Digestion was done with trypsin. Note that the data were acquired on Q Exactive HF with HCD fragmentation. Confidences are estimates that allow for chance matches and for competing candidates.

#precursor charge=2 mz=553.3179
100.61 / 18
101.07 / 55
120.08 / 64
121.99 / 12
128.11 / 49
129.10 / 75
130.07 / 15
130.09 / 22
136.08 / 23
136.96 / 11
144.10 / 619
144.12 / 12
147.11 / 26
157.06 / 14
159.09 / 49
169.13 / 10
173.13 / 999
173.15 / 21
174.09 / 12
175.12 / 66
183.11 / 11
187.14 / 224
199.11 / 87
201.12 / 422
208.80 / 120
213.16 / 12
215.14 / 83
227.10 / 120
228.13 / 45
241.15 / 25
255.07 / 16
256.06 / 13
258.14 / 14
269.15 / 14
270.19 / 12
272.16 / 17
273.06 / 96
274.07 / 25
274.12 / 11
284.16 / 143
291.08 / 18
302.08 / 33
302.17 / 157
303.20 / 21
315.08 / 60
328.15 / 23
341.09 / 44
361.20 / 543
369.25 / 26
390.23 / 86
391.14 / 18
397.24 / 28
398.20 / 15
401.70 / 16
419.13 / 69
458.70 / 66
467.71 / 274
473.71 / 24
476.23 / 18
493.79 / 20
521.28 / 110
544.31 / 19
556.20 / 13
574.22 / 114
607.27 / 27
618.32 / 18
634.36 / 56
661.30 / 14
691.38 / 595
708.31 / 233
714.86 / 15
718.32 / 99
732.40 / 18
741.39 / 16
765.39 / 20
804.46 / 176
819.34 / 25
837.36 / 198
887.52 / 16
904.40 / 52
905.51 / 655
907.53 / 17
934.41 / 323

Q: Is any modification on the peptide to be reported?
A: No, none to report.

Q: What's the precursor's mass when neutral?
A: 1104.621 Da, calculated as (m/z − 1.00728) × 2.

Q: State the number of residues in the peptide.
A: Peptide length = 11 residues.

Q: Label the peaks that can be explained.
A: 147.11 y1 | 303.20 y3 | 390.23 y4 | 521.28 y5 | 634.36 y6 | 691.38 y7 | 804.46 y8 | 905.51 y9 | 201.12 b2 | 302.17 b3 | 129.10 y1-H2O | 130.09 y1-NH3 | 493.79 y10-H2O^2+ | 183.11 b2-H2O | 284.16 b3-H2O | 397.24 b4-H2O | 173.13 a2 | 544.31 p-H2O^2+ | 187.14 int(TI-CO) | 215.14 int(TI) | 272.16 int(TIG)

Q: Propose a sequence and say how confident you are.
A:
- TVTIGIMSGVK: secure, 99%

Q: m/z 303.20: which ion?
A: The peak at m/z 303.20 is y3: the last 3 residues (GVK), charge 1+.

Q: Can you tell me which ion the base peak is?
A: Ion a2 is the peak at m/z 173.13: the first 2 residues (TV), charge 1+, minus CO.

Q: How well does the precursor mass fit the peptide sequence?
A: The computed m/z is 553.3179; the error is therefore 0.0 ppm.

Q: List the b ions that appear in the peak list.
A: b2 and b3.